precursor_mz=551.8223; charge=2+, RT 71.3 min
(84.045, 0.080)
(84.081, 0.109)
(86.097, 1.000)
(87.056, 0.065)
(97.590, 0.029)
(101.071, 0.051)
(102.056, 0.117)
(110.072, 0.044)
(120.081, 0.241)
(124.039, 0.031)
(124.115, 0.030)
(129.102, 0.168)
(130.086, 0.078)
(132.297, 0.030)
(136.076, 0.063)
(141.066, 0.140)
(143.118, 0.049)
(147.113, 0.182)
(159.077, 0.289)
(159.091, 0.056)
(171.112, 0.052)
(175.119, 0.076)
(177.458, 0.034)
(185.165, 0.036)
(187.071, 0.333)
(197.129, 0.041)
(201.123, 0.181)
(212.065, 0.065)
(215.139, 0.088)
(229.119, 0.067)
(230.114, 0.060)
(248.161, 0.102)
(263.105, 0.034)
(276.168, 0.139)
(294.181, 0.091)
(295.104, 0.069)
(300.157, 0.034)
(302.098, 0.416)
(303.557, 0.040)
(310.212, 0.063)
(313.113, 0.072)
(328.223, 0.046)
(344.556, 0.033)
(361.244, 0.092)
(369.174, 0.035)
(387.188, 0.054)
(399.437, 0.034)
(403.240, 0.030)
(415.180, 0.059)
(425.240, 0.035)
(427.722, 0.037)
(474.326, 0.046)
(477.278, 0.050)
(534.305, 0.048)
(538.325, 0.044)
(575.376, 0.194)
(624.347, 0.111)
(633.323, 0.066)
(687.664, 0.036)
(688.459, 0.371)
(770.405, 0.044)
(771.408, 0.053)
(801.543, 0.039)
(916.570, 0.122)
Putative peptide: GEDILTILTK
Confidence: 0.99
Modifications: none | Share of listed intensity explained: 65% | Cleavages seen: 8 of 9 | Protein's organism: Bos taurus | Precursor neutral mass: 1101.630 Da
Fragment assignments: 86.097 [imm L/I], 302.098 [b3], 688.459 [y6], 187.071 [b2], 159.077 [a2], 575.376 [y5], 147.113 [y1], 201.123 [internal DI-CO], 129.102 [y1-H2O], 916.570 [y8], 102.056 [imm E], 84.081 [imm K-NH3], 248.161 [y2], 361.244 [y3], 215.139 [internal LT], 84.045 [imm E-H2O], 130.086 [y1-NH3], 229.119 [internal DI], 310.212 [internal ILT-H2O], 415.180 [b4], 387.188 [a4], 328.223 [internal ILT], 474.326 [y4], 197.129 [internal LT-H2O], 801.543 [y7]

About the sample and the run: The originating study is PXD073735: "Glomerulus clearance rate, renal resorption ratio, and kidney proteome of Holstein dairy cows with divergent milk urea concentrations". Sample species: Bos taurus. The sample: strain: German Holstein; material: kidney cortex and medulla; medium: total mixed ration, 15% crude protein. Digestion was done with trypsin. These spectra were measured on Q Exactive HF.